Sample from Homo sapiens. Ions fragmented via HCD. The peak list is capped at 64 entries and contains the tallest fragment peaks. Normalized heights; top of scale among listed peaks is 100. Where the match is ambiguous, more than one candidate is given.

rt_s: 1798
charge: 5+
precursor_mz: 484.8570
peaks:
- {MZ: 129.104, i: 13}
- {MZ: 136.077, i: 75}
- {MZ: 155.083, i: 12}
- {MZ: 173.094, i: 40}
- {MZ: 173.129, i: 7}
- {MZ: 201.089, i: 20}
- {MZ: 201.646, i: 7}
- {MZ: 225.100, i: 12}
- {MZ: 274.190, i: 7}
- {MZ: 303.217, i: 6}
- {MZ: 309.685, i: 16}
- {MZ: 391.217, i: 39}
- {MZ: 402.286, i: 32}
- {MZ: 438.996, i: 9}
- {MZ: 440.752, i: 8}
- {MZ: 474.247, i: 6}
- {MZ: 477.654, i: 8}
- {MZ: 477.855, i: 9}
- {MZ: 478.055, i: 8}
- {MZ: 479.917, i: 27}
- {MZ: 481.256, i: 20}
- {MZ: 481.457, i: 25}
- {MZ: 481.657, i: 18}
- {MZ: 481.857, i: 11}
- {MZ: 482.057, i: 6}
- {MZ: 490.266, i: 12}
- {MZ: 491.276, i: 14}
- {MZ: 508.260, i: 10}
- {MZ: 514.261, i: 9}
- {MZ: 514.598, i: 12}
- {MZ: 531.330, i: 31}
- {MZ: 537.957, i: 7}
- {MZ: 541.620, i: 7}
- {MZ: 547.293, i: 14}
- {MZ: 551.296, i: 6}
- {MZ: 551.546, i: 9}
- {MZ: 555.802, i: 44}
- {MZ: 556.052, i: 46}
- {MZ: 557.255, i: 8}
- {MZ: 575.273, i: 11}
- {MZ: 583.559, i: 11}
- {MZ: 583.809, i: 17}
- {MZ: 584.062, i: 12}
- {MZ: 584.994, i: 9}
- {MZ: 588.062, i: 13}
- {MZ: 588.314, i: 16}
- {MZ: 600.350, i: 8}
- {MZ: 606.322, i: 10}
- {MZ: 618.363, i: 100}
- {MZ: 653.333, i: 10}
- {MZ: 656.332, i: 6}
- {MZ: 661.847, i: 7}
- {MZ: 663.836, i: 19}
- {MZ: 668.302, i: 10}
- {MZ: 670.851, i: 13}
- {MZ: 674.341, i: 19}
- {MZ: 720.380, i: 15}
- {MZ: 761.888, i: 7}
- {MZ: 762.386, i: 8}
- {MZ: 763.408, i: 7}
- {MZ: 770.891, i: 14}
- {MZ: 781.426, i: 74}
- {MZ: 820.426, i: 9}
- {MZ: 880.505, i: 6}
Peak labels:
  303.217 y2
  402.286 y3
  201.646 y3(2+)
  531.330 y4
  618.363 y5
  309.685 y5(2+)
  781.426 y6
  391.217 y6(2+)
  880.505 y7
  440.752 y7(2+)
  491.276 y8(2+)
  555.802 y9(2+)
  606.322 y10(2+)
  663.836 y11(2+)
  547.293 y14(3+)
  584.994 y15(3+)
  201.089 b2
  668.302 b6
  770.891 b14(2+)
  514.261 b14(3+)
  820.426 b15(2+)
  129.104 y1-H2O
  600.350 y5-H2O
  761.888 b14-H2O(2+)
  173.094 a2
  481.256 precursor-H2O(5+)
  481.457 precursor-NH3(5+)
  225.100 SH internal
  136.077 imm(Y)
  481.657 precursor-NH3(5+) 13C
  481.857 precursor-NH3(5+) 13C2
  482.057 precursor-NH3(5+) 13C3
  514.598 b14(3+) 13C
  762.386 b14-H2O(2+) 13C
Sequences that fit:
#1 AESHKDLGKKDTETVYSEVRK, almost certain, 99%
Elemental formula: C103H170N30O37
Theoretical neutral mass: 2419.2343 Da
Mass error: +5.9 ppm
Matched intensity: 68%
Cleavages seen: 13 of 20
Source protein: Platelet endothelial cell adhesion molecule (PECAM1, P16284)
Position in protein: 698-718
Organism: Homo sapiens